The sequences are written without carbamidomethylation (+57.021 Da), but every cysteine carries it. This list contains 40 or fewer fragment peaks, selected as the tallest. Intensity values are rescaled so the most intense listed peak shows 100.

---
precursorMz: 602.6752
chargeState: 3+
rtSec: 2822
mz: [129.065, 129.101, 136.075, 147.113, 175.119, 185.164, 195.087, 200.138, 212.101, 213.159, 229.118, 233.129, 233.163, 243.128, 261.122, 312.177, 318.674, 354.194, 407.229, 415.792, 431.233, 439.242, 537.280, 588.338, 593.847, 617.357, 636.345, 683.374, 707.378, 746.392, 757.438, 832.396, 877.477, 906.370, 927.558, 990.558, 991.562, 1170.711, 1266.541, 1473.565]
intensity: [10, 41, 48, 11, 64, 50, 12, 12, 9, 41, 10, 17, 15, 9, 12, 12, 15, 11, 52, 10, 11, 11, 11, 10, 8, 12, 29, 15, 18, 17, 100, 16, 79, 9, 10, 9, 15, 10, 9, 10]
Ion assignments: 175.12 [y1], 757.44 [y7], 927.56 [y9], 537.28 [b6], 636.35 [b7], 318.67 [b7^2+], 707.38 [b8], 354.19 [b8^2+], 431.23 [b10-H2O^2+]
Call: HAVASAVAATGLPALVMAR, probability 90%
Modifications: none
Molecular formula: C79H136N24O22S
Calculated monoisotopic mass: 1804.9982 Da
Mass error: +3.1 ppm
Share of listed intensity explained: 31%
Backbone bonds with an ion: 6 of 18
Observed mass: 1805.004 Da

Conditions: The sample was prepared from Toxoplasma gondii GT1. Toxoplasma gondii tachyzoites with the rhoptry kinase RON13 knocked down were compared with parental parasites. RON4 was immunoprecipitated and analysed by mass spectrometry to study the RON complex. The study aims to show how RON13 affects phosphorylation and invasion. Peptides were generated by digestion with trypsin. The data come from Q Exactive Plus.